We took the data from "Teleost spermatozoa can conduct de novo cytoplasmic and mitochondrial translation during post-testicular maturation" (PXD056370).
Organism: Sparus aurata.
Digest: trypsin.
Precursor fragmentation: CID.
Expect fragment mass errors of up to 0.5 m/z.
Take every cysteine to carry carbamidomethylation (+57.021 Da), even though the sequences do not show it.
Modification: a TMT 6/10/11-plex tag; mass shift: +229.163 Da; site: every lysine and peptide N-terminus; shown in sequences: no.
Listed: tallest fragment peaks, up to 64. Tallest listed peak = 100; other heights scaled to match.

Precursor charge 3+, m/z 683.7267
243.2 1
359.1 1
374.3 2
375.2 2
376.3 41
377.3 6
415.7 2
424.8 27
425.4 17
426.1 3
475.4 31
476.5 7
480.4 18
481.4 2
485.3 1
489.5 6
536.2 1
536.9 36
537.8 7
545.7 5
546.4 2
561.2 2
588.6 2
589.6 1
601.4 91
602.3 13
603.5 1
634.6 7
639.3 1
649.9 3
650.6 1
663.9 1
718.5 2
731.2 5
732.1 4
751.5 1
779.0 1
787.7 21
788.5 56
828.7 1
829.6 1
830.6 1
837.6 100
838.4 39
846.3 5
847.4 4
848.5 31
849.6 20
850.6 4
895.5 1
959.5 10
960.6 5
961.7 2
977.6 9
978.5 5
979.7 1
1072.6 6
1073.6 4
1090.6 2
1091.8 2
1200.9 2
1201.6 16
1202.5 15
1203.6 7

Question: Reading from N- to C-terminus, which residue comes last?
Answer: It is lysine (K).

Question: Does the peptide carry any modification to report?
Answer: Nope.

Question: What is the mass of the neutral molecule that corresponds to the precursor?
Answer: (m/z − 1.00728) × 3 = 2048.158 Da.

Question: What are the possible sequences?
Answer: DMLEAGILEPYLVK (99%)

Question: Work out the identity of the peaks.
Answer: b13(2+) at 837.6, b9(2+) at 601.4, y1 at 376.3, b8(2+) at 536.9, y2 at 475.4, y5 at 848.5, y5(2+) at 424.8, y12(2+) at 787.7, y5 isotope at 849.6, b7(2+) at 480.4, b9 at 1201.6, b7 at 959.5, y6 at 977.6, y2 isotope at 476.5, b8 at 1072.6, y1 isotope at 377.3, y6(2+) at 489.5, y6 isotope at 978.5, b6 at 846.3, b10(2+) at 649.9, y3 at 588.6

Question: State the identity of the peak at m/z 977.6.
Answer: m/z: 977.6 | Ion: y6 | Description: the last 6 residues (EPYLVK), charge 1+

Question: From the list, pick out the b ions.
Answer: b6, b7, b8, b9, b10 and b13.